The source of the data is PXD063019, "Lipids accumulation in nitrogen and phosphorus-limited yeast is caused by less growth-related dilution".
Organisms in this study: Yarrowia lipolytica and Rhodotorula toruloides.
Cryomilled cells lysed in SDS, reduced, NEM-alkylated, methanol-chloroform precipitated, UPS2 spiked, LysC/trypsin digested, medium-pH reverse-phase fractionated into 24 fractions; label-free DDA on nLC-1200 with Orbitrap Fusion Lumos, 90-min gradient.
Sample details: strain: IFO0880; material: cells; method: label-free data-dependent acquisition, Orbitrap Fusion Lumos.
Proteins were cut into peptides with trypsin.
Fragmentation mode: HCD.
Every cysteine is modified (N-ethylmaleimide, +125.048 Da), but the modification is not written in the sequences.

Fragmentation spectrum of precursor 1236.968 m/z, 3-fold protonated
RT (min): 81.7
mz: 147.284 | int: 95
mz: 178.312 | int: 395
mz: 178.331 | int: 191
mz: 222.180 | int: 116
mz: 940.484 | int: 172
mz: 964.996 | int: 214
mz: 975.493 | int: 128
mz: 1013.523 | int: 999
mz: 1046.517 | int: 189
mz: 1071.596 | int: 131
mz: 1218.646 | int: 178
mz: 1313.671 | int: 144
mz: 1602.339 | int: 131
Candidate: TSAVPFPTSSAPVAPSVSPPPGASSTIATANLASVTGDAK 0.60
Precursor neutral mass: 3707.882 Da
Peak annotations:
m/z 1013.523: y22(2+)
m/z 964.996: y21(2+)
m/z 1046.517: b11
m/z 1218.646: y13
m/z 1313.671: b14
m/z 975.493: b10